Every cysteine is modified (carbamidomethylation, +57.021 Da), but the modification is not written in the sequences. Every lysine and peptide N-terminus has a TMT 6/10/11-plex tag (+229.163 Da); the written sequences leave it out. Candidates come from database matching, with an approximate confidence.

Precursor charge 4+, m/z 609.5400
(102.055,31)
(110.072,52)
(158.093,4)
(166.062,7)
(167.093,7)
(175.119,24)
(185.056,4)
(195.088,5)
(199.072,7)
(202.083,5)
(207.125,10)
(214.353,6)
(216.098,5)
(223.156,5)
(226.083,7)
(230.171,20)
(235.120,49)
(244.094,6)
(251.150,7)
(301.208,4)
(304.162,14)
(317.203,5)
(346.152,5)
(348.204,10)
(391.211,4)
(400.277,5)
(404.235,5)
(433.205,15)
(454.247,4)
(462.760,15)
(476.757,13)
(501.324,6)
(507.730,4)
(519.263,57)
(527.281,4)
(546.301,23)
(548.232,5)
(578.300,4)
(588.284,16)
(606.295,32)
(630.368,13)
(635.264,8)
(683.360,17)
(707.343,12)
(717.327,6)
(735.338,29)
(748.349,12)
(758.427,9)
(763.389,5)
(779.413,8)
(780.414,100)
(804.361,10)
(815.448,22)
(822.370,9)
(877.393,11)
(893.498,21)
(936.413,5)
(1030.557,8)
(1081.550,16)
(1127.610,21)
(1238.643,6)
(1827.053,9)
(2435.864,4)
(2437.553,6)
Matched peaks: 175.119: y1 +R, 546.301: y5, 683.360: y6 +H, 780.414: y7 +P, 893.498: y8 +L, 1030.557: y9 +H, 1127.610: y10 +P, 317.203: b1 +S, 404.235: b2 +S, 519.263: b3 +D, 606.295: b4 +S, 735.338: b5 +E, 822.370: b6 +S, 936.413: b7 +N, 158.093: y1-NH3, 763.389: y7-NH3, 1238.643: y11-H2O, 588.284: b4-H2O, 717.327: b5-H2O, 804.361: b6-H2O, 578.300: a4, 707.343: a5, 167.093: int HG-CO, 195.088: int HG, 202.083: int SN, 207.125: int PH-CO, 216.098: int SQ, 223.156: int HL-CO, 226.083: int NE-H2O, 235.120: int PH, 244.094: int NE, 251.150: int HL, 348.204: int PHL, 391.211: int PHGV, 102.055: E immonium, 110.072: H immonium, 230.171: intact tag
Best candidate: SSDSESNENEPHLPHGVSQR (0.99)
Modified residues: only the fixed ones | Monoisotopic mass: 2434.1312 Da | Share of listed intensity explained: 73% | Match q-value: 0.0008 | Protein match: Zinc phosphodiesterase ELAC protein 2 (ELAC2, Q9BQ52) | Position in protein: 212-231

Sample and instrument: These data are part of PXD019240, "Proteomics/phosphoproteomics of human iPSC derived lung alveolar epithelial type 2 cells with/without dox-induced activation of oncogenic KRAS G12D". The sample was obtained from Homo sapiens. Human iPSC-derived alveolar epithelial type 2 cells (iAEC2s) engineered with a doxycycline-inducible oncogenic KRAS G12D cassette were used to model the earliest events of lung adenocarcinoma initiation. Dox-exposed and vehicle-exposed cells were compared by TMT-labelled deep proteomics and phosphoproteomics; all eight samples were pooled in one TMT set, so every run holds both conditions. The sample: strain: iPSC line with NKX2-1 GFP and SFTPC tdTomato reporters; material: iPSC-derived alveolar epithelial type 2 cells; genotype: doxycycline-inducible KRAS G12D in AAVS1; extract: whole proteome; tmt mix: doxycycline vs vehicle. Peptides were generated by digestion with trypsin. The data come from Q Exactive HF-X. Note that fragments of known charge are reported as if singly charged.